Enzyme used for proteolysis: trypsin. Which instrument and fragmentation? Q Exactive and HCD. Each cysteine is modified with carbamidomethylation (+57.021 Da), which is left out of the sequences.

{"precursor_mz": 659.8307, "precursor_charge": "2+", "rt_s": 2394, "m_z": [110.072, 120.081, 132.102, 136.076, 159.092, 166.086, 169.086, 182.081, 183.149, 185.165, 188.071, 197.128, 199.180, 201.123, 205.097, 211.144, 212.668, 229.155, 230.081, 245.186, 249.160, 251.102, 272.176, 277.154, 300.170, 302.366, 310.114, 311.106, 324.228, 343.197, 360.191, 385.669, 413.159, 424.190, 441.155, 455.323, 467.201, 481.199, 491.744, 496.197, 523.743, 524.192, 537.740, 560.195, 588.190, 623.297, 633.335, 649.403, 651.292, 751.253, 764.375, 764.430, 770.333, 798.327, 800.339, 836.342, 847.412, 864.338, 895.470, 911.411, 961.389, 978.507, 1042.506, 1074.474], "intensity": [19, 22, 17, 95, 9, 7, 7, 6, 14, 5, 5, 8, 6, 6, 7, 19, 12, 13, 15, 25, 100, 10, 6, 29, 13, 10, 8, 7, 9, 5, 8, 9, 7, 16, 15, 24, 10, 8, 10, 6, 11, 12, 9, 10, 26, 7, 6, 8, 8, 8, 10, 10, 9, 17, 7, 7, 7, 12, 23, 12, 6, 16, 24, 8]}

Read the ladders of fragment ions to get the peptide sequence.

Precursor (2+) at m/z 659.8307: neutral mass 1317.647 Da.

Starting from water plus a proton (19.018), the y series reads from the C-terminus:
y1 132.102: +113.084 = L/I
y2 245.186: +113.084 = L/I
y4 455.323: +210.137 = a gap that may be L/I + P (this step gives no order)
y6 649.403: +194.080 = a gap that may be G + H (this step gives no order)
y7 764.430: +115.027 = D
y8 895.470: +131.040 = M
y9 1042.506: +147.036 = M(+15.99)
From the final y ion to the full peptide (MH+): 276.15 = a gap that may be L/I + Y (this step gives no order)

Take a proton (1.007) as the start and read the b series from the N-terminus:
b2 277.154: +276.147 = a gap that may be L/I + Y (this step gives no order)
b3 424.190: +147.036 = M(+15.99)
b ion 864.338: +440.148 = an unresolved gap
b ion 961.389: +97.051 = P
b ion 1074.474: +113.085 = L/I
Last b ion to MH+ minus water: 226.17 = a gap consistent with L/I + L/I

Reading, N- to C-terminus: <276.147>M[+15.9949]MD<194.080>PLLL (unresolved stretches are given as masses). L is written for L/I.

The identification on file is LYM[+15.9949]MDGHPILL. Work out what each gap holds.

276.147 = LY (calculated 276.147)
194.080 = GH (calculated 194.080)
The peptide's calculated mass is 1317.646 Da.

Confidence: 0.99
Annotated peaks:
m/z 132.102: y1
m/z 245.186: y2
m/z 455.323: y4
m/z 649.403: y6
m/z 764.430: y7
m/z 895.470: y8
m/z 1042.506: y9
m/z 277.154: b2
m/z 424.190: b3
m/z 864.338: b7
m/z 961.389: b8
m/z 481.199: b8++
m/z 1074.474: b9
m/z 537.740: b9++
m/z 978.507: y9-CH4SO
m/z 360.191: b3-CH4SO
m/z 800.339: b7-CH4SO
m/z 249.160: a2
m/z 836.342: a7
m/z 183.149: internal PI-CO
m/z 211.144: internal PI
m/z 310.114: internal DGH
m/z 311.106: internal YM[+15.9949]
m/z 324.228: internal PIL
m/z 441.155: internal MDGH
m/z 110.072: H immonium
m/z 136.076: Y immonium